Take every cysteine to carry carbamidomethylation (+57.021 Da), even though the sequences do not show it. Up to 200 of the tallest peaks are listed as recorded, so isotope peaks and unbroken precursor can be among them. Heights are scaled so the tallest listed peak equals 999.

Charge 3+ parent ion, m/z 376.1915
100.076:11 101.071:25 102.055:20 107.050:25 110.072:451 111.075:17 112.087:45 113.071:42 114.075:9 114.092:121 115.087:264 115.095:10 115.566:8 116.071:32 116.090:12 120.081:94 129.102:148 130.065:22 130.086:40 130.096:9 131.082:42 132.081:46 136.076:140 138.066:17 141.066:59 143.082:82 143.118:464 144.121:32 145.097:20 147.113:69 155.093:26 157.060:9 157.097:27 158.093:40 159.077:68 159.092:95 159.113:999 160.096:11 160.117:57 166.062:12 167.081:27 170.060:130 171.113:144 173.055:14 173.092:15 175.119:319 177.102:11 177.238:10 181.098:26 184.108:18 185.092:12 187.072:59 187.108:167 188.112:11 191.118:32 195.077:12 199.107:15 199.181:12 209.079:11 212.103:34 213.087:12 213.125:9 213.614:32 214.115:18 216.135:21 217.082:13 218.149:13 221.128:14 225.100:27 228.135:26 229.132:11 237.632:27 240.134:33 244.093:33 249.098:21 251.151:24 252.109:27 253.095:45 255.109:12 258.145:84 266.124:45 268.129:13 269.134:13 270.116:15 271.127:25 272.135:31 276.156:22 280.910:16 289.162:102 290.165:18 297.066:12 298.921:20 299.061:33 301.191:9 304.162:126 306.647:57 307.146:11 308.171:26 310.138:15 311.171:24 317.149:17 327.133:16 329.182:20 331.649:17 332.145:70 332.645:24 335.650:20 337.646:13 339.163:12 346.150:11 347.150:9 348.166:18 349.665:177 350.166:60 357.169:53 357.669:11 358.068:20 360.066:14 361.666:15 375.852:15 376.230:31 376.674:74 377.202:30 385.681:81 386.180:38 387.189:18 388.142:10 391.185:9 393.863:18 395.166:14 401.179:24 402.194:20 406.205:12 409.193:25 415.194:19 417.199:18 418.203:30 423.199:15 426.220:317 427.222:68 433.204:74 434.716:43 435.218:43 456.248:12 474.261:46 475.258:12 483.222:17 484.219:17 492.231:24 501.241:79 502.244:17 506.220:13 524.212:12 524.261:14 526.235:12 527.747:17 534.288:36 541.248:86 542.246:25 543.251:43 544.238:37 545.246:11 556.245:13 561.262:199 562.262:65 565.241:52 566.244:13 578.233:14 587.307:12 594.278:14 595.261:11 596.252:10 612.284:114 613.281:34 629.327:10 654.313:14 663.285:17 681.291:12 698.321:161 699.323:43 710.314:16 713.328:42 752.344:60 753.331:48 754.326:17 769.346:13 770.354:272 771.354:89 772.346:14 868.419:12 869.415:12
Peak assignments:
y1 +R: 175.119
y2 +N: 289.162
y3 +H: 426.220
y3++: 213.614
y4 +D: 541.248
y4++: 271.127
y5 +A: 612.284
y5++: 306.647
y6 +T: 713.328
y6++: 357.169
y7 +G: 770.354
y7++: 385.681
y8 +V: 869.415
y8++: 435.218
b2 +SV: 187.108
b3 +A: 258.145
y1-NH3: 158.093
y2-NH3: 272.135
y3-NH3: 409.193
y5-H2O: 594.278
y5-NH3: 595.261
y6-H2O++: 348.166
y7-H2O: 752.344
y7-NH3: 753.331
b3-H2O: 240.134
a2: 159.113
internal VG-CO: 129.102
internal GT-CO: 131.082
internal GT-H2O: 141.066
internal VA-CO: 143.118
internal TA-CO: 145.097
internal VG: 157.097
internal GT: 159.077
internal VA: 171.113
internal TA: 173.092
internal AD: 187.072
internal DH-CO: 225.100
internal AVG: 228.135
internal HN: 252.109
internal DH: 253.095
internal AVGT: 329.182
imm H: 110.072
imm R-NH3: 112.087
imm H isotope: 111.075
internal VA-CO isotope: 144.121
a2 isotope: 160.117
b2 isotope: 188.112
y3++ isotope: 214.115
y2 isotope: 290.165
y5++ isotope: 307.146
y6++ isotope: 357.669
y7++ isotope: 386.180
y3 isotope: 427.222
y7 isotope: 771.354
Best candidate: SVAVGTADHNR (prob. 0.99)
Precursor error: -0.0 ppm
Share of listed intensity explained: 54%
Bond coverage: 9 of 10
Observed mass: 1125.553 Da

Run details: The sample was sourced from Arabidopsis thaliana. Experimental condition: genotype: FER-GFP transgenic; treatment: FER-GFP pull-down. Digestion enzyme: trypsin. Acquisition: HCD on Q Exactive Plus.